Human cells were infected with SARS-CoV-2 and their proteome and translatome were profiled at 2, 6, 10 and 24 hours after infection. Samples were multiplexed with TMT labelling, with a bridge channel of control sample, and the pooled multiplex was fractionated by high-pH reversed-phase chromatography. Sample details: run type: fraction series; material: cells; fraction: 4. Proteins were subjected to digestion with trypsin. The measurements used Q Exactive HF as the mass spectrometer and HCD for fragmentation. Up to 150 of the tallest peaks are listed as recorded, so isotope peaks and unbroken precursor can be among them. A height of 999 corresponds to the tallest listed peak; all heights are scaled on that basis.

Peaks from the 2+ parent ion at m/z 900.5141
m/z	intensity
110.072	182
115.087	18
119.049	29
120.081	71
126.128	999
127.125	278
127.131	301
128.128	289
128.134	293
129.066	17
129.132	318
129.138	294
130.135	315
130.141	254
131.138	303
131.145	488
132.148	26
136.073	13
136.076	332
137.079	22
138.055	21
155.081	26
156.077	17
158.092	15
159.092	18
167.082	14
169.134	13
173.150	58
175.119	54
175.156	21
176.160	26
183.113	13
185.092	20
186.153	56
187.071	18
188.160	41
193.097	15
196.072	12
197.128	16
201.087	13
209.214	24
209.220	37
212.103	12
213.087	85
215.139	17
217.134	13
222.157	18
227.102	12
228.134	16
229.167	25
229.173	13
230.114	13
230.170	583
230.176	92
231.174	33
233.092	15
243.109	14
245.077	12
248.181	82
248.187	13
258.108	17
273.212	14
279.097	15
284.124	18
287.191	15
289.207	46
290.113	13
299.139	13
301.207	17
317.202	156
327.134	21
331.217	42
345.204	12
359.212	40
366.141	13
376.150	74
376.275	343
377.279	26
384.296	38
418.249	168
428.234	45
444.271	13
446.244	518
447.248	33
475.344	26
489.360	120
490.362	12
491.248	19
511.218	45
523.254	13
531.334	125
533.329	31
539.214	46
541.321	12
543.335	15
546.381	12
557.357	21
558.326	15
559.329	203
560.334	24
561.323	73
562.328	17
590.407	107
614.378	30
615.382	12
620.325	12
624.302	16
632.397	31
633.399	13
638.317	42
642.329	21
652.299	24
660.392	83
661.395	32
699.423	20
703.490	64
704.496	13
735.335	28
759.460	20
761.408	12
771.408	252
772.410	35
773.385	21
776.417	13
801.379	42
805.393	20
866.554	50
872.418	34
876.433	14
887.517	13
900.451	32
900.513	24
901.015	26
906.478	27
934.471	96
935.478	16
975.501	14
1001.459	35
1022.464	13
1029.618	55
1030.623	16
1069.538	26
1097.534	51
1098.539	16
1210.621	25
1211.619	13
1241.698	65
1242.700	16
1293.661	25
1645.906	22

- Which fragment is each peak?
  tag reporter 126.128 | tag reporter 127.125 | tag reporter 127.131 | tag reporter 128.128 | tag reporter 128.134 | tag reporter 129.132 | tag reporter 129.138 | tag reporter 130.135 | tag reporter 130.141 | tag reporter 131.138 | tag reporter 131.145 | tag reporter iso1 132.148 | immonium Y 136.076 | immonium Y iso1 137.079 | int. PD-28 185.092 | int. LT-18 197.128 | int. PD 213.087 | int. LT 215.139 | intact tag 230.170 | intact tag iso1 231.174 | int. DY 279.097 | a1 289.207 | int. YY-28 299.139 | b1 317.202 | int. YY 327.134 | int. PDY 376.150 | y1 376.275 | y1 iso1 377.279 | a2 418.249 | b2-18 428.234 | b2 446.244 | b2 iso1 447.248 | y2 489.360 | y2 iso1 490.362 | a3 531.334 | int. PDYY 539.214 | b3-18 541.321 | b3 559.329 | b3 iso1 560.334 | y3 590.407 | int. PDYYL 652.299 | y4 703.490 | y4 iso1 704.496 | b5 771.408 | b5 iso1 772.410 | y5 866.554 | prec(2+) 900.513 | prec(2+) iso1 901.015 | a6 906.478 | b6 934.471 | b6 iso1 935.478 | y6 1029.618 | y6 iso1 1030.623 | a7 1069.538 | b7 1097.534 | b7 iso1 1098.539 | b8 1210.621 | b8 iso1 1211.619 | y8 1241.698 | y8 iso1 1242.700 | b9-18 1293.661

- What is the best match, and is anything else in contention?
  {"(tmt)-SELPDYYLTIK(tmt)": "99%"}

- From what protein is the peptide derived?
  Protein polybromo-1 (PBRM1, Q86U86), residues 691 to 701.

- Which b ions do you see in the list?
  b1, b2, b3, b5, b6, b7 and b8.

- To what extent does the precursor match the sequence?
  That is an error of +0.8 ppm, since the calculated m/z is 900.5134.

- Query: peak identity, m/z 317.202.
  The peak at m/z 317.202 is b1: the first residue (S), charge 1+.